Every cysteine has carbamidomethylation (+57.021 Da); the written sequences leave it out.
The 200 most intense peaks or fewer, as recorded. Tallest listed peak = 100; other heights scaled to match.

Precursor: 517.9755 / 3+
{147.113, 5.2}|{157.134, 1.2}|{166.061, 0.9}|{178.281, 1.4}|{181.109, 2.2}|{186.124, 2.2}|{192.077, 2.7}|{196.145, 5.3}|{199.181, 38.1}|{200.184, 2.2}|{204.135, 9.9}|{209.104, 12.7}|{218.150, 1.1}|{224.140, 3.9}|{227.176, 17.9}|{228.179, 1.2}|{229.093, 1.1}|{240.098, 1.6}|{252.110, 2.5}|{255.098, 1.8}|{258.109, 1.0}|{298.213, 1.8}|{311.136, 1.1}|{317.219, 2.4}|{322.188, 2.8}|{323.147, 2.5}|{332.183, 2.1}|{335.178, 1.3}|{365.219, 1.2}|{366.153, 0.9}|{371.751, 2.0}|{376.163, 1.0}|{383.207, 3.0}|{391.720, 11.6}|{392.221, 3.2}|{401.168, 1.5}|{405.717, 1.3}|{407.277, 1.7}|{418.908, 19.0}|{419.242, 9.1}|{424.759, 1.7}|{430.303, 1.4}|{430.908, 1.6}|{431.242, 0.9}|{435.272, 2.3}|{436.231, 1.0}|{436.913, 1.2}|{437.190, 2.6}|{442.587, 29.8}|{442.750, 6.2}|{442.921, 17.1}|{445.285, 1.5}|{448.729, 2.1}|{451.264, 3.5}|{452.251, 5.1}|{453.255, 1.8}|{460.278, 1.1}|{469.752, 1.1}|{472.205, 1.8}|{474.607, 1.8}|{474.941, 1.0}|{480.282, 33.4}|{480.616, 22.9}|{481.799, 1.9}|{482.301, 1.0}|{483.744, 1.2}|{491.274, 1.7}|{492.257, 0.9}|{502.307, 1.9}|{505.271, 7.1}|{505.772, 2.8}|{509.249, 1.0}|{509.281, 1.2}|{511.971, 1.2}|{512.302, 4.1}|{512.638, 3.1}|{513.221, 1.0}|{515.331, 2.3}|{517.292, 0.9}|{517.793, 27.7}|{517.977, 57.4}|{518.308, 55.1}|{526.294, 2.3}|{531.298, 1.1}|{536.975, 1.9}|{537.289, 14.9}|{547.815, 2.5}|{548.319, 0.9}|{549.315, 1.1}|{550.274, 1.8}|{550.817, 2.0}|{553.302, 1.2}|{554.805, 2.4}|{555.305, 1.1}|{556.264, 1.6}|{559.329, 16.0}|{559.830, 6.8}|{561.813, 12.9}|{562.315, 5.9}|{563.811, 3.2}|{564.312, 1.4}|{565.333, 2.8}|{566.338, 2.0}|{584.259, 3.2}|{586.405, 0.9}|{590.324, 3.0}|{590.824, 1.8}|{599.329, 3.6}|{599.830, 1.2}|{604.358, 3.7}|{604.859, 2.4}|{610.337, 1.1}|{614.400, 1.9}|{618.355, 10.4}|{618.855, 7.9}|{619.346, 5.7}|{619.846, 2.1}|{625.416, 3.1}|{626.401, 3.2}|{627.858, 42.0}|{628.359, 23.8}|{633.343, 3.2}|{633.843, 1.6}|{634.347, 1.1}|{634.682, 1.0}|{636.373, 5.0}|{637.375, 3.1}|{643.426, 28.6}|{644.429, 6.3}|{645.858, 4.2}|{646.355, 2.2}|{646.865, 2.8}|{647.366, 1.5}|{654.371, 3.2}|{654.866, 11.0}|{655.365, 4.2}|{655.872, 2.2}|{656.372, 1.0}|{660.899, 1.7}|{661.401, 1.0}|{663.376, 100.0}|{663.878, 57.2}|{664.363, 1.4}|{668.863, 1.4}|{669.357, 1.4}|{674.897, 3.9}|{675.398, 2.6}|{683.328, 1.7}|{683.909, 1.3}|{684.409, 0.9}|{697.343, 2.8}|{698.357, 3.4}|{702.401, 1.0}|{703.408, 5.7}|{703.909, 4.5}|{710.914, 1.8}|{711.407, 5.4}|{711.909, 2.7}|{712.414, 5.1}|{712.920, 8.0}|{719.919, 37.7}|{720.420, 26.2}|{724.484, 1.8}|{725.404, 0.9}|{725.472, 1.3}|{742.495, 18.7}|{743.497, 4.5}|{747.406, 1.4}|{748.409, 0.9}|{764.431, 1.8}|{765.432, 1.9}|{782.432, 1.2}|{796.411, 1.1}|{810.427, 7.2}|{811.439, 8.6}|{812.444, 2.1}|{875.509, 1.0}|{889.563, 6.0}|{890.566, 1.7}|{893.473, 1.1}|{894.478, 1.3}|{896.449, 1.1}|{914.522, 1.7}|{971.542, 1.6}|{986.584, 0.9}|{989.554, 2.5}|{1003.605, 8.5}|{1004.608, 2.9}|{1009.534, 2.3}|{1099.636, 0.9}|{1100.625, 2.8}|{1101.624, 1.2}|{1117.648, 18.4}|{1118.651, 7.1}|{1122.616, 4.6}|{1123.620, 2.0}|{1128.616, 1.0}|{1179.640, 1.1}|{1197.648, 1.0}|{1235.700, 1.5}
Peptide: ILAHNNFVGRLIGK, 99%
Elemental formula: C71H118N22O17
Precursor error: +0.1 ppm
Explained intensity: 76%
Backbone bonds with an ion: 13 of 13
Precursor neutral mass: 1550.905 Da
Order not fixed by the main ion series: none
Labelled peaks:
ion	m/z
y1	147.113
internal AH-CO	181.109
y2-H2O	186.124
a2	199.181
a2+i	200.184
y2	204.135
internal AH	209.104
b2	227.176
b2+i	228.179
internal NN	229.093
internal HN	252.110
b3	298.213
y3	317.219
internal LAH	322.188
internal AHN	323.147
b6(2+)	332.183
internal HNN	366.153
y7(2+)	371.751
internal NNF	376.163
b7(2+)	405.717
a4	407.277
y11(3+)	418.908
y11(3+)+i	419.242
y4	430.303
b4	435.272
internal LAHN	436.231
internal AHNN	437.190
y12(3+)	442.587
y12(3+)+i	442.921
y8(2+)	445.285
y13(3+)	480.282
y13(3+)+i	480.616
y9(2+)	502.307
precursor-H2O(3+)	511.971
precursor-NH3(3+)	512.302
precursor-NH3(3+)+i	512.638
internal HNNF	513.221
precursor(3+)	517.977
precursor(3+)+i	518.308
b5	549.315
y10-NH3(2+)	550.817
b10-NH3(2+)	553.302
y10(2+)	559.329
y10(2+)+i	559.830
b10(2+)	561.813
b10(2+)+i	562.315
y5	586.405
b11(2+)	618.355
b11(2+)+i	618.855
y11-NH3(2+)	619.346
y11-NH3(2+)+i	619.846
y6-NH3	626.401
y11(2+)	627.858
y11(2+)+i	628.359
y6	643.426
y6+i	644.429
y12-NH3(2+)	654.866
y12-NH3(2+)+i	655.365
y12-NH3(2+)+2i	655.872
y12-NH3(2+)+3i	656.372
y12(2+)	663.376
y12(2+)+i	663.878
b12(2+)	674.897
b12(2+)+i	675.398
b13(2+)	703.408
b13(2+)+i	703.909
y13-NH3(2+)	711.407
y13-NH3(2+)+i	711.909
y13(2+)	719.919
y13(2+)+i	720.420
y7-NH3	725.472
y7	742.495
y7+i	743.497
a7	782.432
b7	810.427
y8	889.563
y8+i	890.566
y9-NH3	986.584
y9	1003.605
y9+i	1004.608
y10-NH3	1100.625
y10-NH3+i	1101.624
y10	1117.648
y10+i	1118.651
b10	1122.616
b10+i	1123.620
b11	1235.700

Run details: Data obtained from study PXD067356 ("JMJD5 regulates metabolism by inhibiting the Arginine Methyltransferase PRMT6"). Species listed for the study: Homo sapiens and Mus musculus. Experimental condition: genotype: JMJD5 catalytically dead mutant. Protease used: trypsin. Fragmentation: HCD; instrument: Orbitrap Fusion Lumos.